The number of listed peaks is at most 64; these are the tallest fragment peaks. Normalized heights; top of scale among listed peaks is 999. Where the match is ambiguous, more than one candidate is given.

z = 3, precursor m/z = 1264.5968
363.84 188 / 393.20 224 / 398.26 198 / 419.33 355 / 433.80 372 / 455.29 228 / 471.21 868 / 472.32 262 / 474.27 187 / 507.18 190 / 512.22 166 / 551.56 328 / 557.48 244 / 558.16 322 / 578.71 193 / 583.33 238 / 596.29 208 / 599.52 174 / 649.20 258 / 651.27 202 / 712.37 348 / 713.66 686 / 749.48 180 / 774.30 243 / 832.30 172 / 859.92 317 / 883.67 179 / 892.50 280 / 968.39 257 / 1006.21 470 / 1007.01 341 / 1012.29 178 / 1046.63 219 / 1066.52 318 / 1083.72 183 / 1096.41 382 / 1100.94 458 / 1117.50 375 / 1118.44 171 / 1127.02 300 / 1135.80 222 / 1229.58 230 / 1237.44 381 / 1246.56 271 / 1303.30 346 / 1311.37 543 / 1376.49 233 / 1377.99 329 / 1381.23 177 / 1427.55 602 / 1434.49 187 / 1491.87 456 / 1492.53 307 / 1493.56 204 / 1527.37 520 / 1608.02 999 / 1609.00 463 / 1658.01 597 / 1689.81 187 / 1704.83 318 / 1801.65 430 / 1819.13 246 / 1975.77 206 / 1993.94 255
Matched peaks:
* 471.21 = y5
* 599.52 = y6
* 712.37 = y7
* 1006.21 = y9
* 1376.49 = y12
* 1491.87 = y13
* 1704.83 = y15
* 1608.02 = y29^2+
* 1246.56 = y11-NH3
* 1135.80 = y20^2+ or y10
* 472.32 = y5 13C
* 1007.01 = y9 13C
Ranked matches:
1. YSMPVPMM[+15.9949]NIINGGEHADNNVDIQEFM[+15.9949]IQPVGAK - 70%
2. YSMPVPM[+15.9949]MNIINGGEHADNNVDIQEFM[+15.9949]IQPVGAK - 15%
Organism: Escherichia coli

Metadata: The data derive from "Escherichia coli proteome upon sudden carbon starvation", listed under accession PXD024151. The specimen is from Escherichia coli. Recorded for this sample: material: cells. The proteins were cleaved with trypsin. Spectra were acquired by CID fragmentation; the instrument was LTQ Orbitrap Elite. MS2 resolution: low (0.5 m/z tolerance).